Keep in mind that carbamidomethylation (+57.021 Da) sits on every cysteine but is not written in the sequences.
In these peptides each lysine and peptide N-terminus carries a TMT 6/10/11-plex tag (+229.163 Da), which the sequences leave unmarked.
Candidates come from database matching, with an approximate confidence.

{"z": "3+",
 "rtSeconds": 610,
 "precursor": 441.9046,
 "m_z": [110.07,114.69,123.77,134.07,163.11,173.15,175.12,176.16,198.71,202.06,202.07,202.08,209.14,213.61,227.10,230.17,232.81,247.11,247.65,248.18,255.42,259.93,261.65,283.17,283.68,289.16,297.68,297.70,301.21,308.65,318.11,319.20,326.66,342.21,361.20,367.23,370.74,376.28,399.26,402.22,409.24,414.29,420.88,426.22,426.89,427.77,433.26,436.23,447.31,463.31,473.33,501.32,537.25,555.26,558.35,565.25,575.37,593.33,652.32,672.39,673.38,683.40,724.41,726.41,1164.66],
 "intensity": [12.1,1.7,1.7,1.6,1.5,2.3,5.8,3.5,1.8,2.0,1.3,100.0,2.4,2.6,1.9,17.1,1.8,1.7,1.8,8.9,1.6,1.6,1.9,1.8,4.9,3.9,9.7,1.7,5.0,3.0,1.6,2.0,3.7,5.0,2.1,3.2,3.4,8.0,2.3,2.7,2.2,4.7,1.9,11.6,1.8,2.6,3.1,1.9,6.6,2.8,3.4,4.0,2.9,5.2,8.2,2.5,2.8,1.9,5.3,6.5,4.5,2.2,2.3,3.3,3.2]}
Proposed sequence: AISGNPEHNR
Chance of being right: 99%
Mods: only the fixed ones; Molecular formula: C52[13C]4H91N18[15N]O18; Calculated mass: 1322.6894 Da; Precursor error: +1.9 ppm; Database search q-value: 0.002; Specificity: one end was not made by the enzyme; Order taken from the database: none
Fragment ions: tag ion (230.17), imm. H (110.07), y3+ (426.22), b4+ (558.35), b5+ (672.39), y1+ (175.12), y5+ (652.32), y4+ (555.26), b1+ (301.21), b2+ (414.29), b3+ (501.32), y2+ (289.16), y5++ (326.66), a3+ (473.33), y4-H2O+ (537.25), y3++ (213.61), precursor-NH3+++ (436.23)

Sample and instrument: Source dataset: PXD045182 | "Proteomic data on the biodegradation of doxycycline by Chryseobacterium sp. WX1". The analysed material came from Chryseobacterium sp. P567. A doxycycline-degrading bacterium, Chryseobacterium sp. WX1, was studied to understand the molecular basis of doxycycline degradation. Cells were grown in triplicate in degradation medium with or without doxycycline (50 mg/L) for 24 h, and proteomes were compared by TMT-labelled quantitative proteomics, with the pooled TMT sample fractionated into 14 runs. Proteins were cut into peptides with trypsin. The measurements used Orbitrap Exploris 480 as the mass spectrometer and HCD for fragmentation.